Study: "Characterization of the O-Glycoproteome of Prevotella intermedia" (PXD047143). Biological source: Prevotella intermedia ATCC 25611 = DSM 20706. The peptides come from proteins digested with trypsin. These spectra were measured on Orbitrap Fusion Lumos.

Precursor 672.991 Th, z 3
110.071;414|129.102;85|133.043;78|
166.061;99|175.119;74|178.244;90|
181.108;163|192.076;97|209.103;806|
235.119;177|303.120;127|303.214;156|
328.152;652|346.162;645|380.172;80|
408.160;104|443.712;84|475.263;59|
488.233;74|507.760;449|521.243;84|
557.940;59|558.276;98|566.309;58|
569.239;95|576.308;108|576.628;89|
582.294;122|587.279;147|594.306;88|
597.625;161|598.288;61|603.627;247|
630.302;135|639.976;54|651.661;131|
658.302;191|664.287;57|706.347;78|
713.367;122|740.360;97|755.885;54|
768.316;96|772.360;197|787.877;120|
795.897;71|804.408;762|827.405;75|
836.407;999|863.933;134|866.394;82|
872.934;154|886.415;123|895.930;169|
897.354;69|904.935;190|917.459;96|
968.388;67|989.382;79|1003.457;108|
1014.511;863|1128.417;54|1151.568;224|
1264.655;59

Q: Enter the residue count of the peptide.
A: 17 residues long.

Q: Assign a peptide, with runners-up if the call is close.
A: AHHPYM[Oxidation]IHPGFHTGDRK
Certainty: near certain

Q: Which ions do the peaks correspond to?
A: 303.214 (y2), 475.263 (y4), 576.308 (y5), 713.367 (y6), 917.459 (y8), 1014.511 (y9), 507.760 (y9++), 1151.568 (y10), 1264.655 (y11), 706.347 (y12++), 787.877 (y13++), 836.407 (y14++), 557.940 (y14+++), 904.935 (y15++), 603.627 (y15+++), 209.103 (b2), 346.162 (b3), 866.394 (b7), 1003.457 (b8), 129.102 (y1-H2O), 755.885 (y13-CH4SO++), 804.408 (y14-CH4SO++), 827.405 (y14-H2O++), 872.934 (y15-CH4SO++), 895.930 (y15-H2O++), 328.152 (b3-H2O), 181.108 (a2), 651.661 (parent-CH4SO+++), 235.119 (internal-HP), 408.160 (internal-PYM[Oxidation]), 521.243 (internal-PYM[Oxidation]I), 658.302 (internal-PYM[Oxidation]IH), 110.071 (immonium H), 558.276 (y14+++ iso1)
Likely interfering peptide: AFC[Carbamidomethyl]AEGM[Oxidation]M[Oxidation]NQR, charge 2, m/z 673.77; its peaks: 175.119 (y1), 768.316 (y6), 897.354 (y7), 968.388 (y8), 1128.417 (y9)